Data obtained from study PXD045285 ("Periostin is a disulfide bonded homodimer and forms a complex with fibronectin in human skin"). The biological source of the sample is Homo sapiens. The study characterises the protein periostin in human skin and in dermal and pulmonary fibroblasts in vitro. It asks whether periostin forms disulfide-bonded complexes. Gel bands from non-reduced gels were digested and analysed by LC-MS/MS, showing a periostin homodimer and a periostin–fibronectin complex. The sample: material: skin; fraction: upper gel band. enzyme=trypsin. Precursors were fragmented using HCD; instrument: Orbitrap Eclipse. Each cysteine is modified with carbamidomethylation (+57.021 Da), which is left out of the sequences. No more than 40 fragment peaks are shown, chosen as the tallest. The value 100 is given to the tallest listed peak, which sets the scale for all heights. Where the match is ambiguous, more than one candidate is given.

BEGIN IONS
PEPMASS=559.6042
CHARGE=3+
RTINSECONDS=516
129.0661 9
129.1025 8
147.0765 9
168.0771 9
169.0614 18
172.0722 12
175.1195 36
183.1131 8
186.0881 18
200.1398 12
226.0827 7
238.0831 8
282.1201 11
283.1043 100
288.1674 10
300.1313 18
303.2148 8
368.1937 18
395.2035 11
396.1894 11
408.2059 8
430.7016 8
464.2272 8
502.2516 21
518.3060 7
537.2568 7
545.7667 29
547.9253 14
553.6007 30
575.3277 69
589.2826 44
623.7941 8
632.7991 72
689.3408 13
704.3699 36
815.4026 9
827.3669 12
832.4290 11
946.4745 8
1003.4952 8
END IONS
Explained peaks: y1 (175.1195), y2 (303.2148), y4 (518.3060), y5 (575.3277), y5 2+ (288.1674), y6 (704.3699), y7 (832.4290), y8 (946.4745), y9 (1003.4952), y9 2+ (502.2516), y10 2+ (545.7667), y11 2+ (589.2826), y12 2+ (632.7991), y13 2+ (689.3408), b2 (186.0881), b3 (300.1313), y7-NH3 (815.4026), y7-NH3 2+ (408.2059), y10-NH3 2+ (537.2568), y12-H2O 2+ (623.7941), b2-H2O (168.0771), b2-NH3 (169.0614), b3-H2O (282.1201), b3-NH3 (283.1043), b4-H2O (395.2035), b4-NH3 (396.1894), b9-H2O (827.3669), precursor-H2O 3+ (553.6007), int. GN (172.0722)
Shortlist:
1. QGNLSSSGNQEGSQKR [0.99]
Molecular formula: C64H109N25O28; Calculated monoisotopic mass: 1675.7874 Da; Precursor mass error: +2.0 ppm; Bonds covered: 13 of 15; Species: Homo sapiens; Precursor neutral mass: 1675.791 Da